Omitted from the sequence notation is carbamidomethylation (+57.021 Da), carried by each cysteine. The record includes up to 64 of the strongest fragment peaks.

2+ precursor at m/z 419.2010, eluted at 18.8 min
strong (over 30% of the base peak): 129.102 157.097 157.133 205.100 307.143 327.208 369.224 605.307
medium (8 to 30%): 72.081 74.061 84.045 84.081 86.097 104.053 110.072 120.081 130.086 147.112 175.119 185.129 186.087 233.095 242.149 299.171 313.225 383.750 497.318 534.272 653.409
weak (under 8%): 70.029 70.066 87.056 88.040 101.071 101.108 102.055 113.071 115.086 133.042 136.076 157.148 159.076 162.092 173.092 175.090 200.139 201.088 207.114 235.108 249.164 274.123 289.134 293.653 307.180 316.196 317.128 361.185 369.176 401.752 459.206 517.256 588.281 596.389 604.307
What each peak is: 74.061 = a1; 84.081 = K-NH3 immonium; 86.097 = L/I immonium; 87.056 = N immonium; 101.108 = K immonium; 104.053 = M immonium; 129.102 = y1-H2O; 130.086 = y1-NH3; 133.042 = C(cam) immonium; 147.112 = y1; 205.100 = a2; 233.095 = b2; 289.134 = y2-H2O; 299.171 = internal ANI; 307.143 = y2; 317.128 = internal MAN; 534.272 = y4; 588.281 = y5-NH3; 605.307 = y5
Best candidate: TMANICK, probability 98%
Mods: only the fixed ones | Chemical formula: C33H60N10O11S2 | Calculated mass: 836.3884 Da | Precursor mass error: -1.2 ppm | Intensity explained: 46% | Cleavages seen: 4 of 6 | Neutral mass: 836.387 Da
Probably co-isolated: AIGVKPPR [z=2] - 175.119 = y1; 185.129 = b2; 242.149 = b3; 369.224 = y3; 497.318 = y4; 596.389 = y5; 653.409 = y6

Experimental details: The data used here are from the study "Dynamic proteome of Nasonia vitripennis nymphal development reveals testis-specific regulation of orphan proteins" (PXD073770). The biological source of the sample is Nasonia vitripennis. The proteins underwent trypsin digestion. These spectra were measured on Q Exactive HF.